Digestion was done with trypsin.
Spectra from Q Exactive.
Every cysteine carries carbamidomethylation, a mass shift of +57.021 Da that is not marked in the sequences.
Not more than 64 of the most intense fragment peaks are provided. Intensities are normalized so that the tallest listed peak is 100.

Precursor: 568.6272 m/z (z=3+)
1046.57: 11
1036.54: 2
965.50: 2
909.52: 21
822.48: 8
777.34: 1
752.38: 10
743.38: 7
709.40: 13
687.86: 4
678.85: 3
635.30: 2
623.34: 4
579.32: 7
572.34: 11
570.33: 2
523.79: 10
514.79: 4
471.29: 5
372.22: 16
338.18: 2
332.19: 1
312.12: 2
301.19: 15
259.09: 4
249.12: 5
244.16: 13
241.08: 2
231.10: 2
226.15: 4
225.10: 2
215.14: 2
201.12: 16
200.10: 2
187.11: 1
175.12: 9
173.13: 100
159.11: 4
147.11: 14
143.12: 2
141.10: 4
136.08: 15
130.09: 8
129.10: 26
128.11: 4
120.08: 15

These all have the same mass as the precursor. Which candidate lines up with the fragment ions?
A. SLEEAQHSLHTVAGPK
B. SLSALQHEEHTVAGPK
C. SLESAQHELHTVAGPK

A, i.e. SLEEAQHSLHTVAGPK. The b and y ion matches total 15 for A, 9 for B and 11 for C.

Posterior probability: 0.99
Peak labels: 129.10 (y1-18) | 130.09 (y1-17) | 147.11 (y1) | 173.13 (a2) | 200.10 (int. AQ) | 201.12 (b2) | 225.10 (int. HS) | 226.15 (y2-18) | 231.10 (int. EE-28) | 241.08 (int. EE-18) | 244.16 (y2) | 259.09 (int. EE) | 301.19 (y3) | 338.18 (int. HSL) | 372.22 (y4) | 471.29 (y5) | 514.79 (y10-18(2+)) | 523.79 (y10(2+)) | 572.34 (y6) | 623.34 (y12(2+)) | 678.85 (y13-18(2+)) | 687.86 (y13(2+)) | 709.40 (y7) | 743.38 (y14-18(2+)) | 752.38 (y14(2+)) | 777.34 (b7-18) | 822.48 (y8) | 909.52 (y9) | 1046.57 (y10)